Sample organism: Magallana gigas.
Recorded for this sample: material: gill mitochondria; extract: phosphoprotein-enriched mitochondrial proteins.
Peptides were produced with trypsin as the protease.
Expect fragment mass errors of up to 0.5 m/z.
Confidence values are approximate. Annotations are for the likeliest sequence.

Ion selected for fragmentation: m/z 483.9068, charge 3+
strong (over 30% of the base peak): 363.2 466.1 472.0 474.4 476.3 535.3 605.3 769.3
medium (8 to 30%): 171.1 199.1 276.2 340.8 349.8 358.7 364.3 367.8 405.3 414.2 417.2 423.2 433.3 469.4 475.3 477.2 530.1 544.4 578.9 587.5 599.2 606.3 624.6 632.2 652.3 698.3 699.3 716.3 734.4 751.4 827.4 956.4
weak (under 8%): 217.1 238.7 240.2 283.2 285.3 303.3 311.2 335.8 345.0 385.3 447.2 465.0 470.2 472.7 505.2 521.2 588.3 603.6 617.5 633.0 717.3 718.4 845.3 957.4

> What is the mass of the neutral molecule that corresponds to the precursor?
First m/z − 1.00728, then × 3: 1448.699 Da.

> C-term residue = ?
Arginine [R].

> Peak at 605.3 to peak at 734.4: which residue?
Difference 129.1, in line with glutamate (E) (residue mass 129.0).

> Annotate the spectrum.
238.7 y4++, 240.2 b2-H2O, 276.2 y2, 303.3 y5++, 349.8 b6-H2O++, 358.7 b6++ or y6-H2O++, 363.2 y3, 364.3 y3 M+1, 367.8 y6++, 414.2 b7-H2O++, 417.2 y7++, 423.2 b7++, 476.3 y4, 477.2 y4 M+1, 535.3 b9-H2O++, 544.4 b9++, 578.9 b10-H2O++, 599.2 b5-H2O, 605.3 y5, 606.3 y5 M+1, 698.3 b6-H2O, 699.3 b6-H2O M+1, 716.3 b6, 734.4 y6, 827.4 b7-H2O, 845.3 b7

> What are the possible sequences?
{"EKTEEVEELSTR": 0.99}

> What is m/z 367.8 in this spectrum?
That's y6++ at m/z 367.8, in other words the last 6 residues (EELSTR), charge 2+.